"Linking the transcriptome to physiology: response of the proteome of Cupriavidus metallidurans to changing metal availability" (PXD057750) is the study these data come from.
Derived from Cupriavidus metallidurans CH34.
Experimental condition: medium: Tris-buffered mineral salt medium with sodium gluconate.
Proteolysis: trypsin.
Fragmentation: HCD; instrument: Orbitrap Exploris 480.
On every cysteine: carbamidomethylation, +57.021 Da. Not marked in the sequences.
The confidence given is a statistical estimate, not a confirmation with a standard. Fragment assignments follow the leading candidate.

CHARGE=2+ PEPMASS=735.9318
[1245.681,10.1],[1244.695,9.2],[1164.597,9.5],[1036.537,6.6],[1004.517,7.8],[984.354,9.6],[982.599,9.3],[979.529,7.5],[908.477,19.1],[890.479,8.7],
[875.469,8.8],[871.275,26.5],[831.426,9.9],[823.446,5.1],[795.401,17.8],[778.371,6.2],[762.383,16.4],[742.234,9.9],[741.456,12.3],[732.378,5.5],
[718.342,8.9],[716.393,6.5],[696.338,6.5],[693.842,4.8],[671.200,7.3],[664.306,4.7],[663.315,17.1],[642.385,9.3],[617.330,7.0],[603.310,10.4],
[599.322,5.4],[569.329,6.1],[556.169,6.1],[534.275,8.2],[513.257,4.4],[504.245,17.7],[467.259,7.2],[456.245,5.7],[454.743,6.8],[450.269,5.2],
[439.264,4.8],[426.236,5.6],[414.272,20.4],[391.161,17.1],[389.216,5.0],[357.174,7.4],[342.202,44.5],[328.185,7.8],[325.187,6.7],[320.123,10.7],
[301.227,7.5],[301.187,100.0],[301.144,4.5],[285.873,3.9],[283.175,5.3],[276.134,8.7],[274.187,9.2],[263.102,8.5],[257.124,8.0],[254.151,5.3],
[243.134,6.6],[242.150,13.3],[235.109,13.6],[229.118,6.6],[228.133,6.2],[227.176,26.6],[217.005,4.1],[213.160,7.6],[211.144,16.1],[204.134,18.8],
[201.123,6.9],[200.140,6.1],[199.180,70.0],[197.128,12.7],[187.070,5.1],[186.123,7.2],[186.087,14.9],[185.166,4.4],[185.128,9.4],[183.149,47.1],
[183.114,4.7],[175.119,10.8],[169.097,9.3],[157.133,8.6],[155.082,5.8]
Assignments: 204.13 y2 +GK, 301.19 y3 +P, 414.27 y4 +L, 642.39 y6 +N[+0.9840]I, 741.46 y7 +V, 982.60 y10 +GAI, 1244.70 y12 +DF, 227.18 b2 +LL, 342.20 b3 +D, 617.33 b6 +FGA, 186.12 y2-H2O, 283.18 y3-H2O, 599.32 b6-H2O, 199.18 a2, 242.15 internal GAI, 276.13 internal FGA, 320.12 internal DFG, 328.19 internal IVN[+0.9840], 389.22 internal FGAI, 391.16 internal DFGA
Interpretation: LLDFGAIVN[+0.9840]ILPGK (fairly confident, 95%)
Modifications: deamidation on N9 | Formula: C70H115N15O19 | Monoisotopic mass: 1469.8494 Da | Error: -0.2 ppm | Backbone bonds with an ion: 9 of 13 | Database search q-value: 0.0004 | From protein: Polyribonucleotide nucleotidyltransferase (pnp, Q1LPW7) | Protein positions: 634-647 | Organism: Cupriavidus metallidurans | Neutral mass: 1469.849 Da | Residues whose order the peaks leave open: G5-A6, N9-I10, G13-K14